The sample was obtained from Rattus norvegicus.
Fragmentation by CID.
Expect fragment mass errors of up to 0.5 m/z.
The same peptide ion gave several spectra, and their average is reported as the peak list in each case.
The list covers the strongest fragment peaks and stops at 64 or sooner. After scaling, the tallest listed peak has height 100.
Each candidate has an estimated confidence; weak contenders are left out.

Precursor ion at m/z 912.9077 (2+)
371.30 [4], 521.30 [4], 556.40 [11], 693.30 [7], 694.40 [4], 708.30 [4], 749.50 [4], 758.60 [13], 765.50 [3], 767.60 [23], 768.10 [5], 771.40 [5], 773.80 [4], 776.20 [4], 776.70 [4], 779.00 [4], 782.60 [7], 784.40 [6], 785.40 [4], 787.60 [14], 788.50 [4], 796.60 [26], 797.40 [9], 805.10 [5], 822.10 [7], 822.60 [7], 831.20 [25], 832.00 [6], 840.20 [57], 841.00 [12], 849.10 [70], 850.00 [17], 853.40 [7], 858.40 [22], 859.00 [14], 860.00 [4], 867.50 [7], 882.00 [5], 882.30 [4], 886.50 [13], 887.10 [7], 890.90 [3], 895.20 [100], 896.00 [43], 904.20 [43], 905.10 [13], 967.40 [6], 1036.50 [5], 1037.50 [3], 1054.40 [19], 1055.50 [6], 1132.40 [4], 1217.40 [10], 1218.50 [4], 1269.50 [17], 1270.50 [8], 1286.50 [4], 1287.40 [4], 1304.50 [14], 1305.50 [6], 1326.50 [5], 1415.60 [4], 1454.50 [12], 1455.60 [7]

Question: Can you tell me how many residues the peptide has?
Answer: The peptide has 15 residues.

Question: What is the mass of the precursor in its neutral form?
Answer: 1823.801 Da [(m/z − 1.00728) × 2].

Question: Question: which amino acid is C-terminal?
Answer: K (lysine).

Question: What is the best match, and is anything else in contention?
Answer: KYTQSYSNC[+57.0215]HGQHSK
Confidence in the match: high

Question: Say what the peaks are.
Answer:
371.30: y(3)
556.40: y(5)
693.30: y(6)
853.40: y(7)
967.40: y(8)
1054.40: y(9)
1217.40: y(10)
1304.50: y(11)
767.60: y(13)^2
849.10: y(14)^2
521.30: b(4)
771.40: b(6)
858.40: b(7)
1132.40: b(9)
1269.50: b(10)
1326.50: b(11)
1454.50: b(12)
796.60: b(13)^2
1036.50: y(9)-18
1286.50: y(11)-18
1415.60: y(12)-17
904.20: prec-18^2
694.40: y(6) isotope
1037.50: y(9)-18 isotope
1055.50: y(9) isotope
1218.50: y(10) isotope
1270.50: b(10) isotope
1305.50: y(11) isotope
1455.60: b(12) isotope

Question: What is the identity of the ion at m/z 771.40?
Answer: The signal at m/z 771.40 corresponds to b(6), namely the first 6 residues (KYTQSY), charge 1+.

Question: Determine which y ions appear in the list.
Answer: y3, y5, y6, y7, y8, y9, y10, y11, y13 and y14.

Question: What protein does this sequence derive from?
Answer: Alpha-1-macroglobulin (A1m, Q63041), residues 269 to 283.